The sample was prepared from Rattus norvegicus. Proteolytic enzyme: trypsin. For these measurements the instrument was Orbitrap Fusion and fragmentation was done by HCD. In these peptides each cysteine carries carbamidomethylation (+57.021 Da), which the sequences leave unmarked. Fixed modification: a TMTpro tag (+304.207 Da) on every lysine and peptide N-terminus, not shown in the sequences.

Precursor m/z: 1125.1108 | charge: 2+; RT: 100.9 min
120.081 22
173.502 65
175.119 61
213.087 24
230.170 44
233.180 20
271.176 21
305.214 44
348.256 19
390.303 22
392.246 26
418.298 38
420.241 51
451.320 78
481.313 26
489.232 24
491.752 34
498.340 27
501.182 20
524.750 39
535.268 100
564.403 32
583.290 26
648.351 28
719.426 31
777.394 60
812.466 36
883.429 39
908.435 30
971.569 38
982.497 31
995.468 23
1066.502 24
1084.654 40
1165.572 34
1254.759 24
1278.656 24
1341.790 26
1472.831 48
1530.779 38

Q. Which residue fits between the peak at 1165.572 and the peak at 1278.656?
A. Taking the difference yields 113.084, in agreement with leucine or isoleucine (L/I), residue mass 113.084.

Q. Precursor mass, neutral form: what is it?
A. 2248.207 Da, where the mass equals 2 times (m/z − 1.00728).

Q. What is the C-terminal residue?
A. Arginine, written R.

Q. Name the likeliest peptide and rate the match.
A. DDLEMSAVITIMQPILR - very high, 99%

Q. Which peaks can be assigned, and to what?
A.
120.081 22 ?
173.502 65 ?
175.119 61 y1
213.087 24 ?
230.170 44 ?
233.180 20 ?
271.176 21 y2-NH3
305.214 44 cleaved tag
348.256 19 ?
390.303 22 ?
392.246 26 a1
418.298 38 ?
420.241 51 b1
451.320 78 ?
481.313 26 y4-NH3
489.232 24 ?
491.752 34 ?
498.340 27 y4
501.182 20 ?
524.750 39 ?
535.268 100 b2
564.403 32 ?
583.290 26 ?
648.351 28 b3
719.426 31 ?
777.394 60 b4
812.466 36 ?
883.429 39 ?
908.435 30 b5
971.569 38 y8
982.497 31 ?
995.468 23 b6
1066.502 24 b7
1084.654 40 y9
1165.572 34 b8
1254.759 24 y11
1278.656 24 b9
1341.790 26 y12
1472.831 48 y13
1530.779 38 ?

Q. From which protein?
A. Inositol 1,4,5-trisphosphate-gated calcium channel ITPR1 (Itpr1, P29994), residues 1955 to 1971.

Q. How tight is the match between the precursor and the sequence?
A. -2.7 ppm, based on a calculated m/z of 1125.1139.

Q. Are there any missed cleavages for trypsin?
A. No missed cleavages.